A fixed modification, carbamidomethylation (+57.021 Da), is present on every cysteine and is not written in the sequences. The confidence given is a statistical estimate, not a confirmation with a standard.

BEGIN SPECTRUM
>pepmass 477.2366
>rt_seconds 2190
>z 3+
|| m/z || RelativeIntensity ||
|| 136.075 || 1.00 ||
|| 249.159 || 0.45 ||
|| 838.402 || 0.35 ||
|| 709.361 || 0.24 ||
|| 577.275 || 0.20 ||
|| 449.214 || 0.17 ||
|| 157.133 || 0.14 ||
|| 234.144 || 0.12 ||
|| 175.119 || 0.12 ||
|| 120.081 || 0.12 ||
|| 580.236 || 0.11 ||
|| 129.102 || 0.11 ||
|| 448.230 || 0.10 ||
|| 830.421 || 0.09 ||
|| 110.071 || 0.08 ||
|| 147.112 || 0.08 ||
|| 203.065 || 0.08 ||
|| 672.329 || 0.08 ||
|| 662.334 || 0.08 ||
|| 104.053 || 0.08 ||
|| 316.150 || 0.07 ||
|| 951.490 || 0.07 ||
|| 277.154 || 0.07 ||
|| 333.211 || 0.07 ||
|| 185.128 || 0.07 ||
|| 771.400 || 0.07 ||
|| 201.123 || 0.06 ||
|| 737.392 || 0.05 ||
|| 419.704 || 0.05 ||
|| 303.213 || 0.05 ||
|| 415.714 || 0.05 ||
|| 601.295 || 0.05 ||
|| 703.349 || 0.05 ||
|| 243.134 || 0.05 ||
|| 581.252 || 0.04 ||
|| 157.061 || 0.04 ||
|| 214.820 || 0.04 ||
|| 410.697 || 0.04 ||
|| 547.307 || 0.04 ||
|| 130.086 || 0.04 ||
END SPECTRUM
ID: YLSDIEENYKR
Match confidence: firm
Competing matches: n/a
Monoisotopic mass: 1428.6885 Da
Mass error: -0.4 ppm
Intensity explained: 59%
Cleavages seen: 6 of 10
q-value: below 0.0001
Explained peaks:
136.075 imm(Y)
175.119 y1
201.123 LS internal
203.065 SD internal
243.134 IE internal
249.159 a2
277.154 b2
303.213 y2
316.150 LSD internal
410.697 y6-H2O++
419.704 y6++
577.275 y9++
709.361 y5
838.402 y6
951.490 y7

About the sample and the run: The sample under study is from Nasonia vitripennis. Digestion: trypsin. Measurements were performed with Q Exactive HF as the instrument.